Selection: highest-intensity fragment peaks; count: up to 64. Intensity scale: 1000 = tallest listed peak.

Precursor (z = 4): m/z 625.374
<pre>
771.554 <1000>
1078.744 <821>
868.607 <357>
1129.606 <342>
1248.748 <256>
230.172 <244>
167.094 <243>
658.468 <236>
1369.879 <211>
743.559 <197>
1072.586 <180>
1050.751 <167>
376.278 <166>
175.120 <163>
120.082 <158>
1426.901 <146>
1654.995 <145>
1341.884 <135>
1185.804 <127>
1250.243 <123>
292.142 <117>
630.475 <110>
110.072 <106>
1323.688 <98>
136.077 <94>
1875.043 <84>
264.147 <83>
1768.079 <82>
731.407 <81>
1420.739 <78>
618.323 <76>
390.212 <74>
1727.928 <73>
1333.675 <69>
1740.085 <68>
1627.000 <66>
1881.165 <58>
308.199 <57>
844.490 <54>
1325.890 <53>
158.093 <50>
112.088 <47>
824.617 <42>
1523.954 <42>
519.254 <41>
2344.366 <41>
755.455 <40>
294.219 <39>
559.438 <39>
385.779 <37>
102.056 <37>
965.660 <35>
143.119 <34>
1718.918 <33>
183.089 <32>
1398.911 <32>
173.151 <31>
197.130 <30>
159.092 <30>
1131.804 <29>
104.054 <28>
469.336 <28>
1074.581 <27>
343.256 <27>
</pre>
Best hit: (tmt)-K(tmt)ALPPLPH(cam)GPMILVETGGR
ID confidence: probable
Other possibilities: nothing close
Modified residues: a TMT 6/10/11-plex tag on the N-terminus, a TMT 6/10/11-plex tag on K1 and carbamidomethylation on H8; Elemental formula: C108[13C]8H194N28[15N]2O28S; Share of listed intensity explained: 77%; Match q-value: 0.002; From protein: Ribonuclease E (cafA2, Q0K8K8); Position in protein: 998-1016; Species: Cupriavidus necator; Order taken from the database: T16-G18
Fragment annotation: 771.554 b3; 1078.744 b6; 868.607 b4; 1129.606 y11; 230.172 cleaved tag; 658.468 b2; 1369.879 b8; 743.559 a3; 1072.586 y10; 1050.751 a6; 175.120 y1; 1426.901 b9; 1654.995 b11; 1341.884 a8; 292.142 internal PH(cam); 630.475 a2; 110.072 imm. H; 1323.688 y12; 264.147 internal PH(cam)-CO; 1768.079 b12; 731.407 y7; 1420.739 y13; 618.323 y6; 390.212 y4; 1727.928 y16; 1740.085 a12; 1627.000 a11; 1881.165 b13; 308.199 internal LPP; 844.490 y8; 158.093 y1-NH3; 112.088 imm. R-NH3; 1523.954 b10; 519.254 y5; 294.219 b1^2; 559.438 a1; 102.056 imm. E; 965.660 b5; 1398.911 a9; 104.054 imm. M

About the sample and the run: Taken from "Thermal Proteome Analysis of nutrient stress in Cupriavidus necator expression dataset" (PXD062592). Derived from Cupriavidus necator H16. Conditions of this sample: strain: H16; material: cells. Protein digestion was performed with trypsin. The instrument used was Q Exactive. Fragment peaks have been charge-reduced to 1+ wherever their charge could be determined.